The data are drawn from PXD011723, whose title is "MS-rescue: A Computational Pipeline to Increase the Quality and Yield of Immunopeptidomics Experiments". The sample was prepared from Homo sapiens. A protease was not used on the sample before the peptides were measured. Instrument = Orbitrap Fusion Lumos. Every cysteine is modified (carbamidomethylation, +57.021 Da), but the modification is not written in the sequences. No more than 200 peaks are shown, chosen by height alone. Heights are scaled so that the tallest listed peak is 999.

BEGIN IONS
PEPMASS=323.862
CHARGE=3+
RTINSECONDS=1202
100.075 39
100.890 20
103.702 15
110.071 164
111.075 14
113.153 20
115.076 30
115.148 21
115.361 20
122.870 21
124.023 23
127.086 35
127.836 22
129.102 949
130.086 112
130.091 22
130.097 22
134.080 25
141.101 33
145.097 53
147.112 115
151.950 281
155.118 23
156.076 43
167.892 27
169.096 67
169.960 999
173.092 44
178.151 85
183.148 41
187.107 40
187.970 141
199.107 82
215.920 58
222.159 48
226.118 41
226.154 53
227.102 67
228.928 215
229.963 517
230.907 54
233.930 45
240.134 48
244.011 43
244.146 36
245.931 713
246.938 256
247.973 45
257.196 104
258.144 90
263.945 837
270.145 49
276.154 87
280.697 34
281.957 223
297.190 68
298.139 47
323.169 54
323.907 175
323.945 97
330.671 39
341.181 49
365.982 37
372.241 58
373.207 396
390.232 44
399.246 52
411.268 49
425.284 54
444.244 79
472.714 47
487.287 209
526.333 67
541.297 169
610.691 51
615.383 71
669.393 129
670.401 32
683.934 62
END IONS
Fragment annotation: 147.112 y1 +K, 276.154 y2 +E, 373.207 y3 +P, 187.107 y3++, 444.244 y4 +A, 541.297 y5 +P, 669.393 y6 +K, 399.246 y7++ +K, 173.092 b2 +AT, 526.333 b5 +KKP, 129.102 y1-H2O, 130.086 y1-NH3, 258.144 y2-H2O, 411.268 b4-H2O, 145.097 a2, 670.401 y6 isotope
Shortlist:
- ATKKPAPEK: 99%
Modified residues: none
Formula: C43H76N12O13
Theoretical neutral mass: 968.5655 Da
Intensity explained: 26%
Cleavages seen: 7 of 8
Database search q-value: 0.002
Measured neutral mass: 968.564 Da
Order not shown by the fragments: A1-T2